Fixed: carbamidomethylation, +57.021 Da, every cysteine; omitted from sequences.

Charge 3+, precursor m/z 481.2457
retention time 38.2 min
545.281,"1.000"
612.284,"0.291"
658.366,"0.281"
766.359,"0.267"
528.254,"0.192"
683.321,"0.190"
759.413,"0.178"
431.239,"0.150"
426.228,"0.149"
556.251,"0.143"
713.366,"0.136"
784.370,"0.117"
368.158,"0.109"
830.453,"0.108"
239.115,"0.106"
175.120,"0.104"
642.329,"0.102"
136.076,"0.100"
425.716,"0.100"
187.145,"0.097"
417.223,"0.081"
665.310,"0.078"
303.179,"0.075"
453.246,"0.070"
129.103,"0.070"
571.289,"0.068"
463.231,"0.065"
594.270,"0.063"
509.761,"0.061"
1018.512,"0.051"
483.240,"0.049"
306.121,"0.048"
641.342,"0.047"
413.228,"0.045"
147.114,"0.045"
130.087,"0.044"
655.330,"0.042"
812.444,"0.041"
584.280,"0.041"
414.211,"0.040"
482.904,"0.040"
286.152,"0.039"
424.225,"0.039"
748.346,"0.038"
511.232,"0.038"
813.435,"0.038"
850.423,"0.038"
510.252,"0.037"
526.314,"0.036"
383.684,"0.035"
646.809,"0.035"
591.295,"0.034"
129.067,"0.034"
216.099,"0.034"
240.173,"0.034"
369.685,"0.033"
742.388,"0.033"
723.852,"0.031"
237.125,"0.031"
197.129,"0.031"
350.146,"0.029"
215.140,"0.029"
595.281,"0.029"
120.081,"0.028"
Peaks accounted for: 175.120 -> y_1 +R, 303.179 -> y_2 +Q, 431.239 -> y_3 +Q, 545.281 -> y_4 +N, 658.366 -> y_5 +I, 759.413 -> y_6 +T, 830.453 -> y_7 +A, 239.115 -> b_2 +HT, 368.158 -> b_3 +E, 612.284 -> b_5 +IM, 683.321 -> b_6 +A, 784.370 -> b_7 +T, 286.152 -> y_2-NH3, 413.228 -> y_3-H2O, 414.211 -> y_3-NH3, 528.254 -> y_4-NH3, 641.342 -> y_5-NH3, 742.388 -> y_6-NH3, 812.444 -> y_7-H2O, 350.146 -> b_3-H2O, 463.231 -> b_4-H2O, 594.270 -> b_5-H2O, 665.310 -> b_6-H2O, 766.359 -> b_7-H2O, 383.684 -> b_7-H2O++, 655.330 -> a_6, 187.145 -> internal TI-CO, 197.129 -> internal TI-H2O, 215.140 -> internal TI
Interpretation: HTEIMATINQQR (secure)
Modifications: none; Formula: C59H100N20O20S; Theoretical neutral mass: 1440.7143 Da; Precursor mass error: +0.6 ppm; Explained intensity: 66%; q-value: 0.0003

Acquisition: Digestion protease: trypsin. Instrument: Q Exactive, HCD.